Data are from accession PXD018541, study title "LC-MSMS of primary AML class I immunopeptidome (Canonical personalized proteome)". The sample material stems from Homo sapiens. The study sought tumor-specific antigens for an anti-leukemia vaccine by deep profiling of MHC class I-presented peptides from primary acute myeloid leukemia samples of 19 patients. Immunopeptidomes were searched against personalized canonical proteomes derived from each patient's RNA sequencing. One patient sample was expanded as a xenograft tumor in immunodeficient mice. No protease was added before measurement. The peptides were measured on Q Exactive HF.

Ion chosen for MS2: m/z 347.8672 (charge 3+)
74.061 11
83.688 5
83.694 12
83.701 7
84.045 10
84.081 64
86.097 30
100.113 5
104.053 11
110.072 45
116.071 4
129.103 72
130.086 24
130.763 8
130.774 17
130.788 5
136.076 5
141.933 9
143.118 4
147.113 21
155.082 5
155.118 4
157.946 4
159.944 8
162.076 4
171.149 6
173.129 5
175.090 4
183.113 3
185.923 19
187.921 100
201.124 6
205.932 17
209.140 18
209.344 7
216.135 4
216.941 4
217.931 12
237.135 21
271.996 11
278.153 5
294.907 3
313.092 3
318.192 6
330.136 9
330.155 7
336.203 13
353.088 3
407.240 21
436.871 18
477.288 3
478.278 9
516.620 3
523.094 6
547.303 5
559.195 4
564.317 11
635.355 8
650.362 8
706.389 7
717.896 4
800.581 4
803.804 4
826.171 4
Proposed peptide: HVVAASKAMK (prob. 0.99)
PTMs: none
Chemical formula: C45H80N14O12S
Theoretical neutral mass: 1040.5801 Da
Error: -0.3 ppm
Matched intensity: 47%
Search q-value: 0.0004
Order taken from the database: H1-V2, K7-A8
Peak identities:
74.061 11 y1²⁺
83.688 5 ?
83.694 12 ?
83.701 7 ?
84.045 10 ?
84.081 64 Imm-K-NH3
86.097 30 ?
100.113 5 ?
104.053 11 Imm-M
110.072 45 Imm-H
116.071 4 ?
129.103 72 y1-H2O
130.086 24 y1-NH3
130.763 8 ?
130.774 17 ?
130.788 5 ?
136.076 5 ?
141.933 9 ?
143.118 4 ?
147.113 21 y1
155.082 5 ?
155.118 4 ?
157.946 4 ?
159.944 8 ?
162.076 4 ?
171.149 6 ?
173.129 5 ?
175.090 4 ?
183.113 3 ?
185.923 19 ?
187.921 100 ?
201.124 6 ?
205.932 17 ?
209.140 18 a2
209.344 7 ?
216.135 4 ?
216.941 4 ?
217.931 12 ?
237.135 21 b2
271.996 11 ?
278.153 5 y2
294.907 3 ?
313.092 3 ?
318.192 6 b3-H2O
330.136 9 ?
330.155 7 ?
336.203 13 b3
353.088 3 ?
407.240 21 b4
436.871 18 ?
477.288 3 y4
478.278 9 b5
516.620 3 ?
523.094 6 ?
547.303 5 b6-H2O
559.195 4 ?
564.317 11 y5
635.355 8 y6
650.362 8 ?
706.389 7 y7
717.896 4 ?
800.581 4 ?
803.804 4 ?
826.171 4 ?